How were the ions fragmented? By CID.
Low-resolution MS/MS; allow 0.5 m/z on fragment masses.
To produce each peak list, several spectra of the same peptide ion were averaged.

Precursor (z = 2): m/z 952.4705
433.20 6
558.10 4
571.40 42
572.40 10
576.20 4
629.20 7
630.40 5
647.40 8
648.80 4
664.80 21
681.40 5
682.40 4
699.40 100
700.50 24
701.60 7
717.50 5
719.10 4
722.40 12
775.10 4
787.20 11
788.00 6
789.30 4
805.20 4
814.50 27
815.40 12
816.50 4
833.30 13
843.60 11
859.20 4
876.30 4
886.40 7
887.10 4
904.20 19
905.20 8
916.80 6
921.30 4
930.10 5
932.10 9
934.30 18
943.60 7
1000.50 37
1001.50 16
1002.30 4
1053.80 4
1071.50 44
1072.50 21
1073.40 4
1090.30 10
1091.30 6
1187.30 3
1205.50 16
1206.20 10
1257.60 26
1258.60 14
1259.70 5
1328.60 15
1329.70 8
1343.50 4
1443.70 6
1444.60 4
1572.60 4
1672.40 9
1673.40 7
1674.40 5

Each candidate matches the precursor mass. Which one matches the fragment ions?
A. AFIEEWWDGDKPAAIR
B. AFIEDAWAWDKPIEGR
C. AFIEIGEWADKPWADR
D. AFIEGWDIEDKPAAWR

Answer: B

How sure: secure, 99%
Annotated peaks: 433.20 a4, 558.10 b5-H2O, 571.40 y5, 572.40 y5 isotope, 576.20 b5, 629.20 b6-H2O, 647.40 b6, 664.80 y11 2+, 681.40 y6-H2O, 699.40 y6, 700.50 y6 isotope, 722.40 y12 2+, 787.20 y13 2+, 814.50 y7, 833.30 b7, 843.60 y14 2+, 876.30 a8, 886.40 b8-H2O, 943.60 precursor-H2O 2+, 1000.50 y8, 1001.50 y8 isotope, 1071.50 y9, 1072.50 y9 isotope, 1205.50 b10, 1257.60 y10, 1258.60 y10 isotope, 1328.60 y11, 1329.70 y11 isotope, 1443.70 y12, 1444.60 y12 isotope, 1572.60 y13